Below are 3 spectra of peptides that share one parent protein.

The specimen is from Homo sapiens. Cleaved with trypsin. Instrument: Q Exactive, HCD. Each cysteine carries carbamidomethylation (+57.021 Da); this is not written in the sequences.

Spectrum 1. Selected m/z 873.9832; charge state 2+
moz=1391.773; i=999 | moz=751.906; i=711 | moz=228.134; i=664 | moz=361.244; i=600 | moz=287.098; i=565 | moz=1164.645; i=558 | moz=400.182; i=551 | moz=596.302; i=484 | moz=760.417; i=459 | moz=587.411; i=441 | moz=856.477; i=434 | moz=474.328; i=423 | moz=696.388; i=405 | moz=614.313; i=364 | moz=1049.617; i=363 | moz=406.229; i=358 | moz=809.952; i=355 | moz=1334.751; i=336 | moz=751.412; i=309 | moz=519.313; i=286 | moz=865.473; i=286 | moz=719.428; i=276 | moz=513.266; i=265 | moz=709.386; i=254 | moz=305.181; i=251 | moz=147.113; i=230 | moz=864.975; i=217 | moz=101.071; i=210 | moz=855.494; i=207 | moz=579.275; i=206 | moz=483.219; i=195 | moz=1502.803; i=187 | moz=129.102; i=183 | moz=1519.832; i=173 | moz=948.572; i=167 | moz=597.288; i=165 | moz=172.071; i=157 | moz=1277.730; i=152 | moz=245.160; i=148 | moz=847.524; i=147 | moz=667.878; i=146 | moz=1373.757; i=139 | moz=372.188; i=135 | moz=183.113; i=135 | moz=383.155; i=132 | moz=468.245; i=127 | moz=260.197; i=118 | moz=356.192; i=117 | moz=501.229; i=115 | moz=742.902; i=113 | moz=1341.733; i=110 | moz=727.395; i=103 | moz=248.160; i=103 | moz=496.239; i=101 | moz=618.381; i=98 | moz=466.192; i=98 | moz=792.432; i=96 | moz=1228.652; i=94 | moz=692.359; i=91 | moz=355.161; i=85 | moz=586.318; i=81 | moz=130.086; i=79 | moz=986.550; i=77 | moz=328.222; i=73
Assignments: 147.113 (y1+), 248.160 (y2+), 305.181 (y3+), 406.229 (y4+), 519.313 (y5+), 618.381 (y6+), 719.428 (y7+), 847.524 (y8+), 948.572 (y9+), 1049.617 (y10+), 1164.645 (y11+), 1277.730 (y12+), 1334.751 (y13+), 667.878 (y13++), 1391.773 (y14+), 696.388 (y14++), 1519.832 (y15+), 760.417 (y15++), 809.952 (y16++), 228.134 (b3+), 356.192 (b4+), 1228.652 (b13+), 1341.733 (b14+), 129.102 (y1-H2O+), 130.086 (y1-NH3+), 1373.757 (y14-H2O+), 1502.803 (y15-NH3+), 751.412 (y15-H2O++), 751.906 (y15-NH3++), 101.071 (a2+), 864.975 (p-H2O++), 865.473 (p-NH3++)
Best candidate: GAVQGGLDTTKTVLTGTK (99%)

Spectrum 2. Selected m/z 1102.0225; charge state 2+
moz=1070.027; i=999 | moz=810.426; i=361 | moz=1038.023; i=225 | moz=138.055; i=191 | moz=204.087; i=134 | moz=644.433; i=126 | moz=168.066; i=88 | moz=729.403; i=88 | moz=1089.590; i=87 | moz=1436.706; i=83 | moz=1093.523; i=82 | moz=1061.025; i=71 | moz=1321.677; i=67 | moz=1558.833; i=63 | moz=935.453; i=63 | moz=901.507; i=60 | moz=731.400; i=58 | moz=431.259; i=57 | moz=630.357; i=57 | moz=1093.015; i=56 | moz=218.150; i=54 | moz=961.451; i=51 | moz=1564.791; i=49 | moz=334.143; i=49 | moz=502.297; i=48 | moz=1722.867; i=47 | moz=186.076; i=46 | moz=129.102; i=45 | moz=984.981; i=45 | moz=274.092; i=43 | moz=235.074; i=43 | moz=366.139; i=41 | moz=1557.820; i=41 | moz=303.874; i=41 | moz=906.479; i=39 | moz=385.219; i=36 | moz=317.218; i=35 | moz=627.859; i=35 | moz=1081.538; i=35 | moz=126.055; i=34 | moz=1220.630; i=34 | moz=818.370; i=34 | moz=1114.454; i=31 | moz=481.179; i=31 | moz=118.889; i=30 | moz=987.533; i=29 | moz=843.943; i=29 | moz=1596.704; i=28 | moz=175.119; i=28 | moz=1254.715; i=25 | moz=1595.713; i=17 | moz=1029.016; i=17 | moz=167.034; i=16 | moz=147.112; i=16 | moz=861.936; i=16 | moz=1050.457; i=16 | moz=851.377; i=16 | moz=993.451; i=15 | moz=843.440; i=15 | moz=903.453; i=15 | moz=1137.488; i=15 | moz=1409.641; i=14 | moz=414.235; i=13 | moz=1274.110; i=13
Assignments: 147.112 (y1+), 218.150 (y2+), 317.218 (y3+), 431.259 (y4+), 502.297 (y5+), 630.357 (y7+), 731.400 (y8+), 901.507 (y10+), 1089.590 (y12+), 1220.630 (y13+), 1321.677 (y14+), 1436.706 (y15+), 1564.791 (y16+), 1722.867 (y18+), 861.936 (y18++), 935.453 (y19++), 984.981 (y20++), 235.074 (b2+), 334.143 (b3+), 481.179 (b4+), 1114.454 (b10+), 851.377 (b17++), 993.451 (b20++), 129.102 (y1-H2O+), 414.235 (y4-NH3+), 903.453 (y19-CH4SO++), 818.370 (b8-CH4SO+), 1050.457 (b10-CH4SO+), 1137.488 (b11-CH4SO+), 1070.027 (p-CH4SO++), 1093.015 (p-H2O++), 1093.523 (p-H2O++ 13C)
Best candidate: SM[Oxidation]VM[Oxidation]GTKDTMSTGLTGAANVAK (99%)

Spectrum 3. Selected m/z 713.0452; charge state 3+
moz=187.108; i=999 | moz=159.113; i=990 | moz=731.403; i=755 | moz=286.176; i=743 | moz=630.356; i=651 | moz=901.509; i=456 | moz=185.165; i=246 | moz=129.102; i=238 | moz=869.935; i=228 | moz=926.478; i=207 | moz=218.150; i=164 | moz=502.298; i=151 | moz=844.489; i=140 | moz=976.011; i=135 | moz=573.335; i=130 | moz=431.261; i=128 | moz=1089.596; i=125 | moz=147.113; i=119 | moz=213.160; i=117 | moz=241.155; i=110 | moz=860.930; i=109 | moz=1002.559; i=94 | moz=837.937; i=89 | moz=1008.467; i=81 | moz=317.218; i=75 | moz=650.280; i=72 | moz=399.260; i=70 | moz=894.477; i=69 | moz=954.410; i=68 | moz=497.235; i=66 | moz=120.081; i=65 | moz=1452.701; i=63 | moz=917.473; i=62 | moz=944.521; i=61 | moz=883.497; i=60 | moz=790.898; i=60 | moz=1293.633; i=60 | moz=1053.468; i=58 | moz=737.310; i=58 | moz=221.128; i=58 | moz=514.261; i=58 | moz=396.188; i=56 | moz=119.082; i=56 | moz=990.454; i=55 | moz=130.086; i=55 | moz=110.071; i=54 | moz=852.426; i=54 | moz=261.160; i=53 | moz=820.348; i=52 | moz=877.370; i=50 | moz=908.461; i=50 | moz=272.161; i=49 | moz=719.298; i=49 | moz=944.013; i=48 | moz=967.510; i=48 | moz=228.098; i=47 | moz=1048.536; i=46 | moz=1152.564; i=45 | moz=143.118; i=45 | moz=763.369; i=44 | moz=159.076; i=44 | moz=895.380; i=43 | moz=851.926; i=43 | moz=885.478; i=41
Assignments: 147.113 (y1+), 218.150 (y2+), 317.218 (y3+), 159.113 (y3++), 431.261 (y4+), 502.298 (y5+), 573.335 (y6+), 630.356 (y7+), 731.403 (y8+), 844.489 (y9+), 1002.559 (y11+), 1089.596 (y12+), 1452.701 (y15+), 790.898 (y16++), 869.935 (y18++), 926.478 (y19++), 976.011 (y20++), 187.108 (b2+), 286.176 (b3+), 399.260 (b4+), 1048.536 (b10+), 1293.633 (b13+), 129.102 (y1-H2O+), 130.086 (y1-NH3+), 837.937 (y18-CH4SO++), 860.930 (y18-H2O++), 894.477 (y19-CH4SO++), 917.473 (y19-H2O++), 944.013 (y20-CH4SO++), 883.497 (b9-H2O+), 159.076 (int. GT), 185.165 (int. VI-CO), 213.160 (int. VI), 272.161 (int. IGT), 944.521 (y20-CH4SO++ 13C)
Best candidate: SVVIGTKDTM[Oxidation]STGLTGAANVAK (99%)

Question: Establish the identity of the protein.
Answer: Perilipin-4 (PLIN4, Q96Q06).

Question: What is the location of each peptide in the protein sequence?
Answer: SMVMGTKDTMSTGLTGAANVAK (394-415), SVVIGTKDTMSTGLTGAANVAK (559-580), GAVQGGLDTTKTVLTGTK (1010-1027).

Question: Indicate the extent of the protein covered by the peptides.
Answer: 5%, that is 62 of 1371 residues.